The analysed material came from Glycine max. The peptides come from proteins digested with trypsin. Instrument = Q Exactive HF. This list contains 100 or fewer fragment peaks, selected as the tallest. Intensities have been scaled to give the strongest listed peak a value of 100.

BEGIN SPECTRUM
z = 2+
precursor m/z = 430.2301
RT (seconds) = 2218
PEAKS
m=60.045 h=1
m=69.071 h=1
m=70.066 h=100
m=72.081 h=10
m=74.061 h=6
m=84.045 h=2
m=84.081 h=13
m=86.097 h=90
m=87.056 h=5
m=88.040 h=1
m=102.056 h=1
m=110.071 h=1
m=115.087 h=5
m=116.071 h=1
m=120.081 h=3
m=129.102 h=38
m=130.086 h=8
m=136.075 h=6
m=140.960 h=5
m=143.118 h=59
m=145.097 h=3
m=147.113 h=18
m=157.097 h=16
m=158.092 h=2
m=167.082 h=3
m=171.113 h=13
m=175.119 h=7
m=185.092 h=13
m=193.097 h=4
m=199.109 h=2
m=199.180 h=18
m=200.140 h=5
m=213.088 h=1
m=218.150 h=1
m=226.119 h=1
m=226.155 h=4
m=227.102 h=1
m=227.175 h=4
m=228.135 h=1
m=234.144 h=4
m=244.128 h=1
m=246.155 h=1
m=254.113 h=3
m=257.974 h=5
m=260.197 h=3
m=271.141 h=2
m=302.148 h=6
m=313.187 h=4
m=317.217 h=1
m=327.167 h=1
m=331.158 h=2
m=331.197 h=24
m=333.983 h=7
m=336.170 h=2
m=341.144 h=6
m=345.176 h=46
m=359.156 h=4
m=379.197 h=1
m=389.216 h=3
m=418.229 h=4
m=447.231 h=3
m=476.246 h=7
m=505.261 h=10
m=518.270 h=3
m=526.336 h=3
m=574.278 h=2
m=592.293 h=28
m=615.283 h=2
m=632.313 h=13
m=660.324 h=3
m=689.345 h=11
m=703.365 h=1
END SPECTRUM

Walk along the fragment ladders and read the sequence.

Neutral mass 858.446 Da (precursor m/z 430.2301, 2+).

Stepping through the y ions from the C-terminus, beginning from water plus a proton (19.018):
y1 147.113: +128.095 = K
y2 234.144: +87.031 = S
y3 331.197: +97.053 = P
y4 418.229: +87.032 = S
y5 505.261: +87.032 = S
y6 592.293: +87.032 = S
y7 689.345: +97.052 = P
The last y ion falls 170.11 short of MH+, which corresponds to a gap (could be A + V, or G + L/I, in either order)

Combined: [170.11]PSSSPSK. These steps give only the mass of each gap.

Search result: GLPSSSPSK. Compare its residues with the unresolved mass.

170.11 Da is GL, whose residues add up to 170.106.
Peptide mass: 858.445 Da (calculated).

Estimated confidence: 99%
Matched peaks: 70.066 imm. P | 86.097 imm. L/I | 143.118 a2 | 345.176 y7^2 | 129.102 y1-18 | 592.293 y6 | 331.197 y3 | 147.113 y1 | 157.097 internal PS-28 | 84.081 imm. K-17 | 185.092 internal PS | 171.113 b2 | 689.345 y7 | 505.261 y5 | 130.086 y1-17 | 418.229 y4 | 359.156 internal PSSS | 234.144 y2 | 313.187 y3-18 | 167.082 internal PS-18 | 336.170 y7-18^2 | 574.278 y6-18 | 244.128 y5-18^2 | 60.045 imm. S